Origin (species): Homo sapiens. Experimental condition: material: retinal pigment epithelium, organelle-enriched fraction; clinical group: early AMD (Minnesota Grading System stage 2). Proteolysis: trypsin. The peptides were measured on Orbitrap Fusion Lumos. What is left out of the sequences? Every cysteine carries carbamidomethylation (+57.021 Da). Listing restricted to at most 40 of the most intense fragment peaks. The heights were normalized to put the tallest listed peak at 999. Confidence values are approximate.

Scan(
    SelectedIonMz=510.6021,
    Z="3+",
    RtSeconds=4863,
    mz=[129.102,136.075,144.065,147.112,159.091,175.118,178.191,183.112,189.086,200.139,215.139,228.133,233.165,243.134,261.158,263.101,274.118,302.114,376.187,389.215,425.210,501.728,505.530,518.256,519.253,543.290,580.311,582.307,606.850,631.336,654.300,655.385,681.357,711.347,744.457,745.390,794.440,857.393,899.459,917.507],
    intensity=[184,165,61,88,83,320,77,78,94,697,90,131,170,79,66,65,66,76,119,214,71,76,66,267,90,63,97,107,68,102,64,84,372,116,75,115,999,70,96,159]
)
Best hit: LKDWIENLEVDR
Probability correct: 99%
Modifications: none; Calculated monoisotopic mass: 1528.7886 Da; Precursor mass error: -2.7 ppm; Bonds covered: 6 of 11; From protein: Cholesterol transporter ABCA5 (ABCA5, Q8WWZ7); Residues: 1534-1545; Organism: Homo sapiens; Order not fixed by the main ion series: L1-W4, I5-E6, V10-D11
Matched peaks:
159.091 → W immonium
175.118 → y1
389.215 → y3
518.256 → y4
543.290 → b4
631.336 → y5
745.390 → y6
857.393 → y7-NH3
899.459 → b7